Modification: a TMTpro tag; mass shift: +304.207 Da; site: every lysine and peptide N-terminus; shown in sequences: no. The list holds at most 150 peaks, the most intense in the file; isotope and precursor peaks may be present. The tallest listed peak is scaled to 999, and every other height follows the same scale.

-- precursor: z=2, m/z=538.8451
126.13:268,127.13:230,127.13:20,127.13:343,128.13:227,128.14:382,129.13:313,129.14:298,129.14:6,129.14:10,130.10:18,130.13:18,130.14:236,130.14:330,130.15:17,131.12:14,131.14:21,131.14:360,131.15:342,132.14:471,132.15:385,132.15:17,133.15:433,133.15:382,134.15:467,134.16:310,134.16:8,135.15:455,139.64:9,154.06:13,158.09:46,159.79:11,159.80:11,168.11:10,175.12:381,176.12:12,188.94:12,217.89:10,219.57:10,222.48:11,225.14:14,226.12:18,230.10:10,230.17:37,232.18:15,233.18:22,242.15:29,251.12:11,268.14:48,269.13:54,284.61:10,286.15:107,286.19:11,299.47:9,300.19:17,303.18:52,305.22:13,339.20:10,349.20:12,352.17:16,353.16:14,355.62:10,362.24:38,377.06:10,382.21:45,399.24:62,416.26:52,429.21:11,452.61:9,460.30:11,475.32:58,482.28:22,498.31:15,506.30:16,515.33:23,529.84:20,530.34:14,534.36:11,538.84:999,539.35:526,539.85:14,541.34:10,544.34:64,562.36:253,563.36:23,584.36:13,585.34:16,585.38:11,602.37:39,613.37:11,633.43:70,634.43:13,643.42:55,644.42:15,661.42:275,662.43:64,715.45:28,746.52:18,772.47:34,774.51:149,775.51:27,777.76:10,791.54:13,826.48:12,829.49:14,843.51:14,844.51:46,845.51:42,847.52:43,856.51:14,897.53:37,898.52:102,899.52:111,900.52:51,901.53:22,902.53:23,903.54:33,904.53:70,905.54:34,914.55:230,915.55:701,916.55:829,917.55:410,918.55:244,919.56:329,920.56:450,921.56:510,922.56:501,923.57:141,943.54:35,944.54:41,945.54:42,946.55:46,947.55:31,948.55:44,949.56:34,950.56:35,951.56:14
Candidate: GLSVLQR (99%)
Chemical formula: C41[13C]7H86N12[15N]2O13; Error: +7.6 ppm; Intensity explained: 62%; Backbone bonds with an ion: 6 of 6; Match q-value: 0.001; Source protein: Glutamate receptor 1 (Gria1, P23818); Organism: Mus musculus; Precursor neutral mass: 1075.676 Da
Fragment annotation:
126.13 → tag reporter
127.13 → tag reporter
127.13 → tag reporter
127.13 → tag reporter
128.13 → tag reporter
128.14 → tag reporter
129.13 → tag reporter
129.14 → tag reporter
129.14 → tag reporter
129.14 → tag reporter
130.13 → tag reporter
130.14 → tag reporter
130.14 → tag reporter
130.15 → tag reporter
131.14 → tag reporter
131.14 → tag reporter
131.15 → tag reporter
132.14 → tag reporter
132.15 → tag reporter
132.15 → tag reporter
133.15 → tag reporter
133.15 → tag reporter
134.15 → tag reporter
134.16 → tag reporter
134.16 → tag reporter
135.15 → tag reporter
158.09 → y1-17
175.12 → y1
176.12 → y1 M+1
286.15 → y2-17
300.19 → LSV internal
303.18 → y2
305.22 → tag ion
362.24 → b1
399.24 → y3-17
416.26 → y3
475.32 → b2
498.31 → y4-17
515.33 → y4
529.84 → prec-18^2
530.34 → prec-18^2 M+1
534.36 → a3
538.84 → prec^2
539.35 → prec^2 M+1
539.85 → prec^2 M+2
544.34 → b3-18
562.36 → b3
563.36 → b3 M+1
584.36 → y5-18
585.34 → y5-17
602.37 → y5
633.43 → a4
634.43 → a4 M+1
643.42 → b4-18
644.42 → b4-18 M+1
661.42 → b4
662.43 → b4 M+1
715.45 → y6
746.52 → a5
774.51 → b5
775.51 → b5 M+1

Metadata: The sample material stems from Mus musculus. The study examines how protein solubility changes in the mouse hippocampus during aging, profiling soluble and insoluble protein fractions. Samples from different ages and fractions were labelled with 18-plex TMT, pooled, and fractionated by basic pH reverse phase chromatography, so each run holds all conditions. Experimental condition: run type: fraction series; material: hippocampus; fraction: 6. The peptides come from proteins digested with trypsin. For these measurements the instrument was Orbitrap Exploris 480 and fragmentation was done by HCD.